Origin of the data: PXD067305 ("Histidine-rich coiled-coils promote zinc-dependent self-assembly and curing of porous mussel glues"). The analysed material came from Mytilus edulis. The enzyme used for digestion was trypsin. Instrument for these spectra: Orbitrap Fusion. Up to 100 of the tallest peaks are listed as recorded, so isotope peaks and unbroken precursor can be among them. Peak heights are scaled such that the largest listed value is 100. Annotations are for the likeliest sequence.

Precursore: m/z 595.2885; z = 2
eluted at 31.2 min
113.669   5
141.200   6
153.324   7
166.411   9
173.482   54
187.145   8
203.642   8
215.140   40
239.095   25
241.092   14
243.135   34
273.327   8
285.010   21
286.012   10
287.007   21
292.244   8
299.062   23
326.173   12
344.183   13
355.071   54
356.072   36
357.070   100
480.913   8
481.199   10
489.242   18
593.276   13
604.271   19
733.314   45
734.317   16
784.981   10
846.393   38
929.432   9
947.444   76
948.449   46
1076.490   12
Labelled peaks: 215.14 a2+, 243.14 b2+, 326.17 b3-H2O+, 344.18 b3+, 489.24 y4+, 604.27 y5+, 733.31 y6+, 734.32 y6+ isotope, 846.39 y7+, 929.43 y8-H2O+, 947.44 y8+, 948.45 y8+ isotope, 1076.49 y9+
Possible identities:
1. IETLEDENAR (0.99)
Modifications: none; Elemental formula: C48H80N14O21; Precursor mass error: +0.2 ppm; Bond coverage: 6 of 9; Precursor neutral mass: 1188.562 Da